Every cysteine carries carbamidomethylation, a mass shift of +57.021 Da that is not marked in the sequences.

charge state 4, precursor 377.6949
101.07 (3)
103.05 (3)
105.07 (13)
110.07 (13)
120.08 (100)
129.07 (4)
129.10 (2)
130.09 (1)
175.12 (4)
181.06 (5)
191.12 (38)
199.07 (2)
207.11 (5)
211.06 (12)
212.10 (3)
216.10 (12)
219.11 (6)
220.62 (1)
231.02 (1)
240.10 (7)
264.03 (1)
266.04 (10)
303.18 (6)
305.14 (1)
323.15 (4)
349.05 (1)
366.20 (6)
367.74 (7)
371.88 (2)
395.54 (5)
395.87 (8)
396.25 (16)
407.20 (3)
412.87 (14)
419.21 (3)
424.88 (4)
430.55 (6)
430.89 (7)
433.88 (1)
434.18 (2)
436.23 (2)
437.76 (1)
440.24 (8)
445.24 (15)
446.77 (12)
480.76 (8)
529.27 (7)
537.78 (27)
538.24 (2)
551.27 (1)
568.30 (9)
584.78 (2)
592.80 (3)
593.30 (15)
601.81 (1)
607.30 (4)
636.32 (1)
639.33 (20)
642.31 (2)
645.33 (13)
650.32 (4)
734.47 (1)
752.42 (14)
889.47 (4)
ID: AFSQNAHLAQHQR
Probability: 0.99
Next best: n/a
Formula: C64H98N24O19
Error: +4.3 ppm
Matched intensity: 66%
Bond coverage: 11 of 12
Fragment assignments: 101.07: imm. Q | 110.07: imm. H | 120.08: imm. F | 175.12: y1 | 191.12: a2 | 216.10: int. SQ | 219.11: b2 | 220.62: y3(2+) | 303.18: y2 | 323.15: int. NAH | 430.55: y11(3+) | 430.89: y11(3+) 13C | 436.23: int. NAHL | 440.24: y3 | 445.24: y7(2+) | 480.76: y8(2+) | 529.27: y9-NH3(2+) | 537.78: y9(2+) | 551.27: y4-NH3 | 568.30: y4 | 593.30: y10-NH3(2+) | 601.81: y10(2+) | 636.32: y11-H2O(2+) | 639.33: y5 | 645.33: y11(2+) | 752.42: y6 | 889.47: y7

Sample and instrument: Sample organism: Homo sapiens. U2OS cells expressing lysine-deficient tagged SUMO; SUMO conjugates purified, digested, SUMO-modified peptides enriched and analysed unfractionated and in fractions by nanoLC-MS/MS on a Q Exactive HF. Conditions of this sample: strain: U2OS; material: cells; method: Q Exactive HF; fraction: F5. Proteins were proteolysed with trypsin. The experiment used HCD for fragmentation.